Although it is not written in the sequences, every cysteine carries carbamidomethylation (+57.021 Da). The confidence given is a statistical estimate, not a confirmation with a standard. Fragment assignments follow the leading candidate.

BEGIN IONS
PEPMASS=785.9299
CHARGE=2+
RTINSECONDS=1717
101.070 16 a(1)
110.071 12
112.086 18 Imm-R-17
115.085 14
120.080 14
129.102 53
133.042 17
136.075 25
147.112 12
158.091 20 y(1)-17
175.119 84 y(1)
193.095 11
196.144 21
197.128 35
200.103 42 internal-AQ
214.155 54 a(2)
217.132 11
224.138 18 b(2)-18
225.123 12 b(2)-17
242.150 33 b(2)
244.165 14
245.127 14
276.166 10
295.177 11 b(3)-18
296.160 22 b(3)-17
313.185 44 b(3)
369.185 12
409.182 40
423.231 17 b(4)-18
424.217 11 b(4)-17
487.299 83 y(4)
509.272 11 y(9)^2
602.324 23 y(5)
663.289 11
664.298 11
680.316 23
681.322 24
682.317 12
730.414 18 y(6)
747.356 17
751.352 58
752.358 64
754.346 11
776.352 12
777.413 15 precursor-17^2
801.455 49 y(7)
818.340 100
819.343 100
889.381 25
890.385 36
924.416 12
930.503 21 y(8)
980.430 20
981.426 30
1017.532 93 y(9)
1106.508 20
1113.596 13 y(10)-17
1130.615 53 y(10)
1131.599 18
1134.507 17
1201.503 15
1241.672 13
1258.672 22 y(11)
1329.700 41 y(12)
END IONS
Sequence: QLAQLSEAKDLQAR
How sure: 99%
Competing matches: none
Molecular formula: C66H115N21O23 | Calculated mass: 1569.8475 Da | Intensity explained: 47% | Bonds covered: 10 of 13

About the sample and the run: Fragmentation: HCD. Material: synthetic peptides.